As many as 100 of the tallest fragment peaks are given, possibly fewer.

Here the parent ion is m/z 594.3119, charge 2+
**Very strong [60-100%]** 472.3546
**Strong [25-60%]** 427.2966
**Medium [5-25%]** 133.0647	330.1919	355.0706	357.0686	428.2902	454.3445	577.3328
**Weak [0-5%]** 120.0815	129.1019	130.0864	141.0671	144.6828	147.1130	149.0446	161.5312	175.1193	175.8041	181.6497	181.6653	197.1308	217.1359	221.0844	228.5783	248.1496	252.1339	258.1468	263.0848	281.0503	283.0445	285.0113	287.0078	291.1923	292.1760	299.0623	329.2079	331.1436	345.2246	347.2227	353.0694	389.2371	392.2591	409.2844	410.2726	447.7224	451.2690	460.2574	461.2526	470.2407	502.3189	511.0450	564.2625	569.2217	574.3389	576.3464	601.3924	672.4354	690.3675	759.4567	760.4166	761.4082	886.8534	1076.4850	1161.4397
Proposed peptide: [Gln->pyro-Glu]-QDTTSAVLLEK 90%
Chemical formula: C51H86N12O20
Theoretical neutral mass: 1186.6081 Da
Error: +0.9 ppm
Matched intensity: 7%
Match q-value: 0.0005
Precursor neutral mass: 1186.609 Da
Stretches of unproven order: Q1-T4, L9-E10
Peak identities:
y1-H2O	129.10
y1-NH3	130.09
y1	147.11
y2-H2O	258.15
y3	389.24
y4	502.32
b6-H2O	569.22
y5	601.39
y6	672.44
y7	759.46

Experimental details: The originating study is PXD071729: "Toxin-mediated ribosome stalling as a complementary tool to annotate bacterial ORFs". Material from Mycobacterium tuberculosis H37Rv was analysed. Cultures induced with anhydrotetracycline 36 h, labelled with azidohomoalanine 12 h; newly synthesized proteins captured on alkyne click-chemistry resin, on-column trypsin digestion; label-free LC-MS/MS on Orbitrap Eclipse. Proteolysis: trypsin. Analysis was carried out on Orbitrap Eclipse.